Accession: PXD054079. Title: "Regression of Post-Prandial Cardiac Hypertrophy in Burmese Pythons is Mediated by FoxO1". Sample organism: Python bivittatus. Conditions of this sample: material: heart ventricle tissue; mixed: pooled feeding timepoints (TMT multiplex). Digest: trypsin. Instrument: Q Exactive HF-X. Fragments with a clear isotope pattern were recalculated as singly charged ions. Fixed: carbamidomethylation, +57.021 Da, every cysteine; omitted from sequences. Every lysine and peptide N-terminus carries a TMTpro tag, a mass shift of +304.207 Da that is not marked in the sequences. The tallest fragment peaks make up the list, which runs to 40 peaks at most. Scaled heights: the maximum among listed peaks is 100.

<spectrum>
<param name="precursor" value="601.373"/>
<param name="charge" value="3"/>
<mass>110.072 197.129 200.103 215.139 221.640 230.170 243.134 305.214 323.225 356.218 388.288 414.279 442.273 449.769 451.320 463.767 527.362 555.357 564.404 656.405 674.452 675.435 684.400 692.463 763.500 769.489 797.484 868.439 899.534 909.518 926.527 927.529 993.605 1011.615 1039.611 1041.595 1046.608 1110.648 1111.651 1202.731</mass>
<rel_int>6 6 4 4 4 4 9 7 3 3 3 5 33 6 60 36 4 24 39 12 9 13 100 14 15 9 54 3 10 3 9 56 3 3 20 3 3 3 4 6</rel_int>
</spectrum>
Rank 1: HLELELAQLK [99%]
Modified residues: only the fixed ones | Elemental formula: C70[13C]14H142N16[15N]4O22 | Monoisotopic mass: 1801.0959 Da | Share of listed intensity explained: 82% | Backbone bonds with an ion: 9 of 9 | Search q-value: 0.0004 | Protein match: SUN domain-containing protein 1 isoform X1 (SUN1, A0A9F2R9I4) | Protein positions: 605-614 | Order not shown by the fragments: none
Explained peaks: imm(H) = 110.072 | internal AQ = 200.103 | internal LE-CO = 215.139 | b1^2+ = 221.640 | internal LE = 243.134 | intact tag = 305.214 | internal LEL = 356.218 | a1 = 414.279 | b1 = 442.273 | y1 = 451.320 | b5^2+ = 463.767 | a2 = 527.362 | b2 = 555.357 | y2 = 564.404 | a3 = 656.405 | y3-H2O = 674.452 | y3-NH3 = 675.435 | b3 = 684.400 | y3 = 692.463 | y4 = 763.500 | a4 = 769.489 | b4 = 797.484 | b5 = 926.527 | a6 = 1011.615 | b6 = 1039.611 | b7 = 1110.648 | b7 isotope = 1111.651